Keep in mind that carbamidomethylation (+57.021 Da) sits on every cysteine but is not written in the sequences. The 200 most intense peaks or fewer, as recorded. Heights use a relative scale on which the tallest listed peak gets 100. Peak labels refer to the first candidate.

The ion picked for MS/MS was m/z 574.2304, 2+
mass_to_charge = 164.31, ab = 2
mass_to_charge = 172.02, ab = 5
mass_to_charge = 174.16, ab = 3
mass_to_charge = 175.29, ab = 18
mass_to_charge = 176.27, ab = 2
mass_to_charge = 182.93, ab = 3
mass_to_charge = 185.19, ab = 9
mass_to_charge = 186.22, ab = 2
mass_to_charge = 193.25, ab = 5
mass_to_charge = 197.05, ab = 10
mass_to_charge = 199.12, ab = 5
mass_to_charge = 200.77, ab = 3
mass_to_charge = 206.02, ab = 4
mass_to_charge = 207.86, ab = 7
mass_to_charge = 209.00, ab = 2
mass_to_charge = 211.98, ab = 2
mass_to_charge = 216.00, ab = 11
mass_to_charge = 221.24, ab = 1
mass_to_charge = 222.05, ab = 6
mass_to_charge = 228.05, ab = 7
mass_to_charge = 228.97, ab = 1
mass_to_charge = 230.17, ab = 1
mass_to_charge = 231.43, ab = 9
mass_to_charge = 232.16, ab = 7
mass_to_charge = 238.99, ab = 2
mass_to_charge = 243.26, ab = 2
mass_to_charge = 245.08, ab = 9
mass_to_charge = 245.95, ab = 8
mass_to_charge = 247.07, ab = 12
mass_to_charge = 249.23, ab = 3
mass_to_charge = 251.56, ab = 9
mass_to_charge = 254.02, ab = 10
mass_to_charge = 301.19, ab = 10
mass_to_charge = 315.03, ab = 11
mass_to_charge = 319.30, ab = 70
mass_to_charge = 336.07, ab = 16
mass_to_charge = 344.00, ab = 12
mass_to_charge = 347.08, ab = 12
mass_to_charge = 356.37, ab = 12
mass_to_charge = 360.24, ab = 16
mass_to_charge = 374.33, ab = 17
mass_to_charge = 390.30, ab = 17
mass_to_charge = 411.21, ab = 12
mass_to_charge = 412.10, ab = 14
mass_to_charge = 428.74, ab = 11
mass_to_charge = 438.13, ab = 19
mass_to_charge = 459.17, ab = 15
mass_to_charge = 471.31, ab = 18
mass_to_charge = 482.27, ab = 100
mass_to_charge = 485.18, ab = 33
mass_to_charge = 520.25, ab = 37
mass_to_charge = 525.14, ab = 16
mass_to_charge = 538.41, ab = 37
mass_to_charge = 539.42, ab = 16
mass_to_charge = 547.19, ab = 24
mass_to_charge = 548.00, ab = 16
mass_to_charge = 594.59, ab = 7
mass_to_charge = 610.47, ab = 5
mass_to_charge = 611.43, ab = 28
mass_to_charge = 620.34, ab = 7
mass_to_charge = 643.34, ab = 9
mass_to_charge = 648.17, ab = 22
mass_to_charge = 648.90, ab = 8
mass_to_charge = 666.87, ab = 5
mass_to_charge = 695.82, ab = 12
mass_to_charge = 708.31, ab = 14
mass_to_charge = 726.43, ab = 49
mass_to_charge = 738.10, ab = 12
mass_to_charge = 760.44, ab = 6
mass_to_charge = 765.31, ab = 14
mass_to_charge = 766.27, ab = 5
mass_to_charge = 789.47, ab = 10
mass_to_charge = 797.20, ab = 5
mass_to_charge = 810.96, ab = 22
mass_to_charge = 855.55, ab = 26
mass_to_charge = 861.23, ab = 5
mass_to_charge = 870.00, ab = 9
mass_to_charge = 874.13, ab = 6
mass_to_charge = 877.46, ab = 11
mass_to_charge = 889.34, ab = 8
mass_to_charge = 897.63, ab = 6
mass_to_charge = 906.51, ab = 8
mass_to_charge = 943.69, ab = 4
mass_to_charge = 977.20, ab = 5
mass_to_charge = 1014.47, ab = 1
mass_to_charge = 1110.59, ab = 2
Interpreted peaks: 175.29 is y(1) +R | 232.16 is y(2) +G | 319.30 is y(3) +S | 482.27 is y(4) +Y | 611.43 is y(5) +E | 726.43 is y(6) +D | 855.55 is y(7) +E
First choice: EYEDEYSGR
P(correct): 0.99
Modified residues: none | Precursor error: -0.3 ppm | Backbone bonds with an ion: 7 of 8 | Taxon: Bacillus subtilis

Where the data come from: Sample from Bacillus subtilis subsp. subtilis str. 168. The sample: strain: 168; material: cells; medium: LB; extract: anti-FLAG affinity pull-down, in-gel tryptic digest. Cleavage enzyme: trypsin. The mass spectrometer was Q Exactive Plus. Fragment tolerance: 0.5 m/z.